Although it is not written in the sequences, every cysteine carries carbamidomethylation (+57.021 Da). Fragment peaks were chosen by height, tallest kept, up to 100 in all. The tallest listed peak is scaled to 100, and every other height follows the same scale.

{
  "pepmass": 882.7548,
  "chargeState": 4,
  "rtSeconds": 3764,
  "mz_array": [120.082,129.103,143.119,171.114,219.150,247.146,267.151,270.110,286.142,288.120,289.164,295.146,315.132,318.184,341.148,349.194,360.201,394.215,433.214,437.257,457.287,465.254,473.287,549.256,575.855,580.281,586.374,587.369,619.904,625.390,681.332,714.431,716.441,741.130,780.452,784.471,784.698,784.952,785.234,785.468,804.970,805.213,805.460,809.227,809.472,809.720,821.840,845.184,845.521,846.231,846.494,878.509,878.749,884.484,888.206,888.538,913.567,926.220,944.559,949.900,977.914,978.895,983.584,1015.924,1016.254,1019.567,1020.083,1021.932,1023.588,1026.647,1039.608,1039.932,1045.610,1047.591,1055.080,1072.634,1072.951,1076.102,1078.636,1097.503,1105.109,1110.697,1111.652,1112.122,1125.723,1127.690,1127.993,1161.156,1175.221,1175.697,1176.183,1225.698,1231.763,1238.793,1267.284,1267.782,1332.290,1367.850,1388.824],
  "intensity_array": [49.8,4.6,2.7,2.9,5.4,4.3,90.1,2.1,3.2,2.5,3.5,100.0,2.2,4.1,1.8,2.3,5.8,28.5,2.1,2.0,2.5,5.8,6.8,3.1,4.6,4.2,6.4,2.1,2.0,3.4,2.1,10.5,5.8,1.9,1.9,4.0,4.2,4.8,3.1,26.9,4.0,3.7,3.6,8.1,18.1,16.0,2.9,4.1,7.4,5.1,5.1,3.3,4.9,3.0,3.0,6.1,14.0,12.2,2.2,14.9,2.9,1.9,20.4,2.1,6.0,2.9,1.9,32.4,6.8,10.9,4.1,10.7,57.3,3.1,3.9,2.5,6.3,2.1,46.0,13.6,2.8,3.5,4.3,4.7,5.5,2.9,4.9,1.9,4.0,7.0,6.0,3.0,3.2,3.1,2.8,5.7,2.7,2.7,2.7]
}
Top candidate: FFVADTANEALEAAKRLNAKEIVLKAQILAGGR (prob. 99%)
Modified residues: none
Precursor error: +7.8 ppm
Bond coverage: 22 of 32
Precursor neutral mass: 3526.990 Da
Residues the ladder does not order: A13-K20, G31-R33
Explained peaks:
m/z 289.16: y3
m/z 360.20: y4
m/z 473.29: y5
m/z 586.37: y6
m/z 714.43: y7
m/z 785.47: y8
m/z 913.57: y9
m/z 457.29: y9++
m/z 1026.65: y10
m/z 1125.72: y11
m/z 1238.79: y12
m/z 619.90: y12++
m/z 1367.85: y13
m/z 1110.70: y21++
m/z 1175.22: y22++
m/z 1231.76: y23++
m/z 1267.28: y24++
m/z 845.18: y24+++
m/z 888.21: y25+++
m/z 1388.82: y26++
m/z 926.22: y26+++
m/z 949.90: y27+++
m/z 983.58: y28+++
m/z 1021.93: y29+++
m/z 1045.61: y30+++
m/z 1078.64: y31+++
m/z 809.23: y31++++
m/z 295.15: b2
m/z 394.22: b3
m/z 465.25: b4
m/z 580.28: b5
m/z 681.33: b6
m/z 267.15: a2
m/z 437.26: a4
m/z 878.51: p-NH3++++
m/z 143.12: int VA-CO
m/z 171.11: int VA
m/z 219.15: int FV-CO
m/z 247.15: int FV
m/z 270.11: int ADT-H2O
m/z 286.14: int VAD
m/z 288.12: int ADT
m/z 315.13: int ANE
m/z 318.18: int FVA
m/z 433.21: int FVAD
m/z 120.08: imm(F)
m/z 809.47: y31++++ 13C
m/z 809.72: y31++++ 13C2
m/z 845.52: y24+++ 13C
m/z 888.54: y25+++ 13C
m/z 1267.78: y24++ 13C

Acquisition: The sample derives from Homo sapiens. Digestion was done with trypsin. Fragmentation by HCD.